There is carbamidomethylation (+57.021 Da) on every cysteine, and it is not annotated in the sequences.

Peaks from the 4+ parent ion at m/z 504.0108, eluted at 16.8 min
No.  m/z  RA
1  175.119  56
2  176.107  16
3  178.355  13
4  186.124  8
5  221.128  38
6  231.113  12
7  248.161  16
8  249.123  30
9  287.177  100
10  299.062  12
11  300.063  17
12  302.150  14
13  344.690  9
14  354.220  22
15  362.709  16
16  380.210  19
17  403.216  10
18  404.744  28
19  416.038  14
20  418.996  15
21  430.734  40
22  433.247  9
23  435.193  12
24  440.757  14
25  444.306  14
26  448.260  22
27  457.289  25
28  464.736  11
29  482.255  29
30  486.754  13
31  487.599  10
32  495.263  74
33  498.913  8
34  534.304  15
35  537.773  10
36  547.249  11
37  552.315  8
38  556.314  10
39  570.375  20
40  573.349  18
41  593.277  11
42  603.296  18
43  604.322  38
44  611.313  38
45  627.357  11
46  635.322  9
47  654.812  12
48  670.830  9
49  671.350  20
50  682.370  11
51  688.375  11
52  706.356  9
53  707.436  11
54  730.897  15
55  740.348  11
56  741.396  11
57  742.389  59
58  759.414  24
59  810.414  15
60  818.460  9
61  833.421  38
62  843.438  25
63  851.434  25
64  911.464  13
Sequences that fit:
* (carb)-HFGPAPGVPHSHSKPYVR | 0.30
* none of these | 0.70
Measured neutral mass: 2012.014 Da
Ion assignments: 175.119 is y1, 403.216 is y10 3+, 487.599 is y13 3+, 534.304 is y4, 604.322 is y10 2+, 682.370 is y12 2+, 730.897 is y13 2+, 843.438 is y16 2+

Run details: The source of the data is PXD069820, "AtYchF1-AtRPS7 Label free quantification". Source organism: Arabidopsis thaliana. Digestion: trypsin. The instrument in this experiment was Orbitrap Fusion Lumos; ions were fragmented by HCD.